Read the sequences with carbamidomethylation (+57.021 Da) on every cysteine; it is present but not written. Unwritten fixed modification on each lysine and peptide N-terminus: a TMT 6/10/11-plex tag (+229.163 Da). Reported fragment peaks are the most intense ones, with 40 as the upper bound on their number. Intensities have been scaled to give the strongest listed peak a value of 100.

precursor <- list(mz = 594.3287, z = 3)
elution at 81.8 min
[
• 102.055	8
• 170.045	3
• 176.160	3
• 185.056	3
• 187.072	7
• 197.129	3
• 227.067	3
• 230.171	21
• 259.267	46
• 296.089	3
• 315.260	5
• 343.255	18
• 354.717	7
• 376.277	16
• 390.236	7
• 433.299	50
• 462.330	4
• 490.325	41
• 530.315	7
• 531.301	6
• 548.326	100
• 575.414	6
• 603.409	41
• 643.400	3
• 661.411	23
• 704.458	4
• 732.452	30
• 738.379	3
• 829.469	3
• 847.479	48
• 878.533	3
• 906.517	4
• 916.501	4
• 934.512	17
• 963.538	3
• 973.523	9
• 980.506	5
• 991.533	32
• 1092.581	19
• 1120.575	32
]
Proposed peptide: LFIEDSGELN[Deamidated]GK
Estimated confidence: confident, 99%
Modified residues: deamidation on N10
Molecular formula: C74[13C]8H131N15[15N]2O26
Calculated monoisotopic mass: 1779.9660 Da
Share of listed intensity explained: 86%
Ion assignments: 376.277 = y1 | 433.299 = y2 | 548.326 = y3 | 661.411 = y4 | 343.255 = b1 | 490.325 = b2 | 603.409 = b3 | 732.452 = b4 | 847.479 = b5 | 934.512 = b6 | 991.533 = b7 | 1120.575 = b8 | 530.315 = y3-H2O | 531.301 = y3-NH3 | 643.400 = y4-H2O | 829.469 = b5-H2O | 916.501 = b6-H2O | 973.523 = b7-H2O | 315.260 = a1 | 462.330 = a2 | 575.414 = a3 | 704.458 = a4 | 906.517 = a6 | 963.538 = a7 | 1092.581 = a8 | 187.072 = internal GE | 102.055 = immonium E | 230.171 = intact tag

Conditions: Sample source (organism): Bacillus subtilis PY79. Experimental condition: strain: PY79; material: mature spores; extract: high pH reversed-phase peptide fraction; fraction: 3. The peptides result from digestion with trypsin. The data come from Orbitrap Fusion.